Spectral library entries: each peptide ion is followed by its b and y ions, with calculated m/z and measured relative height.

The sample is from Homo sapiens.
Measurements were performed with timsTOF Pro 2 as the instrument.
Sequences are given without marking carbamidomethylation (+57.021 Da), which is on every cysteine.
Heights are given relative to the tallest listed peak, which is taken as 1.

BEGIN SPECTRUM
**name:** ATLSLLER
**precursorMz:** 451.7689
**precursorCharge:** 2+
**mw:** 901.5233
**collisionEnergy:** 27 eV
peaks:
- [304.162,0.095] y2
- [373.208,0.048] b4
- [417.246,0.224] y3
- [486.292,0.057] b5
- [530.330,0.137] y4
- [617.362,0.769] y5
- [728.419,0.086] b7
- [730.446,1.000] y6
- [831.493,0.278] y7
END SPECTRUM

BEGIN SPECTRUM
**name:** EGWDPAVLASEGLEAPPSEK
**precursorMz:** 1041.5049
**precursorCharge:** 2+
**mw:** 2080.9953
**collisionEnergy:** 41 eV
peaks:
- [460.240,0.300] y4
- [488.178,0.492] b4
- [557.293,1.000] y5
- [585.230,0.325] b5
- [628.330,0.600] y6
- [755.336,0.333] b7
- [757.373,0.400] y7
- [868.420,0.100] b8
- [870.457,0.183] y8
- [927.478,0.367] y9
- [939.457,0.267] b9
- [1026.489,0.175] b10
- [1056.521,0.300] y10
- [1143.553,0.350] y11
- [1155.532,0.192] b11
- [1214.590,0.367] y12
- [1325.637,0.483] b13
- [1327.674,0.108] y13
- [1525.717,0.458] b15
END SPECTRUM

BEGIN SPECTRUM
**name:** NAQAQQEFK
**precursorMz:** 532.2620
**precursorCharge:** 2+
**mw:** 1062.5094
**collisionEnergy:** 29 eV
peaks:
- [294.181,0.464] y2
- [314.146,0.166] b3
- [385.183,0.343] b4
- [423.224,0.127] y3
- [513.242,0.254] b5
- [551.282,0.287] y4
- [679.341,0.464] y5
- [750.378,1.000] y6
- [878.437,0.458] y7
- [917.411,0.243] b8
- [949.474,0.210] y8
END SPECTRUM

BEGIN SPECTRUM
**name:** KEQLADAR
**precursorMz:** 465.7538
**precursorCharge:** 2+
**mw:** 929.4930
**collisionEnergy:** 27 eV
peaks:
- [246.156,0.621] y2
- [258.145,0.100] b2
- [386.203,0.145] b3
- [432.220,0.282] y4
- [499.287,0.208] b4
- [545.304,0.167] y5
- [570.325,0.175] b5
- [673.363,1.000] y6
- [685.352,0.190] b6
- [756.389,0.227] b7
- [802.405,0.230] y7
END SPECTRUM

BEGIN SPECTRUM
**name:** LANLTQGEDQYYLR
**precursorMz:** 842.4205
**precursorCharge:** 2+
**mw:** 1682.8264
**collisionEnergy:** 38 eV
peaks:
- [288.203,0.534] y2
- [299.171,1.000] b3
- [412.255,0.237] b4
- [513.303,0.412] b5
- [614.330,0.511] y4
- [641.362,0.405] b6
- [698.383,0.244] b7
- [742.388,0.344] y5
- [827.426,0.420] b8
- [857.415,0.313] y6
- [986.458,0.252] y7
- [1043.479,0.656] y8
- [1070.511,0.153] b10
- [1171.538,0.557] y9
- [1233.575,0.084] b11
- [1272.585,0.542] y10
- [1385.670,0.198] y11
- [1396.638,0.084] b12
- [1499.713,0.244] y12
- [1570.750,0.099] y13
END SPECTRUM

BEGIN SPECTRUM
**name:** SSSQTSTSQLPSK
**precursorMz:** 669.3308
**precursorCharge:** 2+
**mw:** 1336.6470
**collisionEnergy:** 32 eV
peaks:
- [234.145,0.453] y2
- [331.198,1.000] y3
- [390.162,0.435] b4
- [444.282,0.590] y4
- [491.210,0.280] b5
- [572.340,0.273] y5
- [578.242,0.093] b6
- [659.372,0.342] y6
- [760.420,0.472] y7
- [847.452,0.652] y8
- [894.380,0.224] b9
- [948.500,0.478] y9
- [1007.464,0.348] b10
- [1076.558,0.224] y10
- [1104.517,0.286] b11
- [1163.590,0.155] y11
END SPECTRUM

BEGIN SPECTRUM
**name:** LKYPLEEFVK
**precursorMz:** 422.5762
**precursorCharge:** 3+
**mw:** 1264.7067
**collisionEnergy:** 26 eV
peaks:
- [405.250,1.000] b3
- [512.771,0.851] y8++
- [522.292,0.507] y4
- [615.386,0.388] b5
- [651.335,0.761] y5
- [764.419,0.418] y6
- [861.472,0.940] y7
END SPECTRUM

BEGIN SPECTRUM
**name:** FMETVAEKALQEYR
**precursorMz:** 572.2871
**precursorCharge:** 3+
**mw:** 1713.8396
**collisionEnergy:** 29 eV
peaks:
- [279.116,0.144] b2
- [338.182,0.301] y2
- [408.159,0.372] b3
- [454.253,0.301] y7++
- [467.225,0.341] y3
- [468.728,0.377] b8++
- [509.206,0.444] b4
- [518.775,0.161] y8++
- [554.293,0.314] y9++
- [595.283,0.538] y4
- [603.828,0.408] y10++
- [654.351,1.000] y11++
- [679.312,0.148] b6
- [689.340,0.045] b12++
- [708.367,0.260] y5
- [718.873,0.812] y12++
- [779.405,0.520] y6
- [784.393,0.624] y13++
- [907.500,0.529] y7
- [1007.487,0.206] b9
- [1036.542,0.273] y8
- [1107.579,0.256] y9
END SPECTRUM